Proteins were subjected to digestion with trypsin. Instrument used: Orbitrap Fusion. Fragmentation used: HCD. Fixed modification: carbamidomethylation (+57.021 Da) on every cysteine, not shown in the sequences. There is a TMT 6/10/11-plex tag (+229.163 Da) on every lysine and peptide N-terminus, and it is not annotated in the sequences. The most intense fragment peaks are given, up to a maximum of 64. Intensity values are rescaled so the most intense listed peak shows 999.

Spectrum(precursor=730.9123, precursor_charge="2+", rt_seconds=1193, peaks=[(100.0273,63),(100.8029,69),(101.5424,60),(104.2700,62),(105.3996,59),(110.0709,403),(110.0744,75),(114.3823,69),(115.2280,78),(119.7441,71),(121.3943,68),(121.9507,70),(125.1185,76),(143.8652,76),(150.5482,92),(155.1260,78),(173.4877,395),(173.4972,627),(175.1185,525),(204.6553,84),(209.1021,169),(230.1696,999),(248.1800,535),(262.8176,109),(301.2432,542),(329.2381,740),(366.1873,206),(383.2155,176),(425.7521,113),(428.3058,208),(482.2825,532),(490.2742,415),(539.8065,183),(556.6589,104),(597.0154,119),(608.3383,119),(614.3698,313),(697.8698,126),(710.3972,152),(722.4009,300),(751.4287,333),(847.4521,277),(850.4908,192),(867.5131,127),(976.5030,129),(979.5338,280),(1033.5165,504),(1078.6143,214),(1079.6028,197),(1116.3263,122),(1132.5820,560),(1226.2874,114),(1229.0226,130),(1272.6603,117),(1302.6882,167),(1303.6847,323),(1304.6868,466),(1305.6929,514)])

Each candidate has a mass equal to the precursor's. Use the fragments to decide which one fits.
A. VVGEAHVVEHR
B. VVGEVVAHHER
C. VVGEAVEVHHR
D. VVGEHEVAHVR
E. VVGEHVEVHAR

VVGEHVEVHAR, listed as E. Compare the matched b and y ions: 8 for A, 8 for B, 8 for C, 13 for D and 19 for E.

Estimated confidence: very strong
Fragment annotation: 230.1696 is intact tag | 329.2381 is b1 | 1132.5820 is y10 | 301.2432 is a1 | 482.2825 is y4 | 175.1185 is y1 | 1033.5165 is y9 | 490.2742 is b7++ | 110.0709 is imm H | 751.4287 is b5 | 614.3698 is b4 | 722.4009 is p-NH3++ | 979.5338 is b7 | 847.4521 is y7 | 1078.6143 is b8 | 428.3058 is b2 | 366.1873 is y3-NH3 | 850.4908 is b6 | 539.8065 is b8++ | 383.2155 is y3 | 209.1021 is internal HA | 710.3972 is y6 | 976.5030 is y8 | 608.3383 is b9++ | 425.7521 is b6++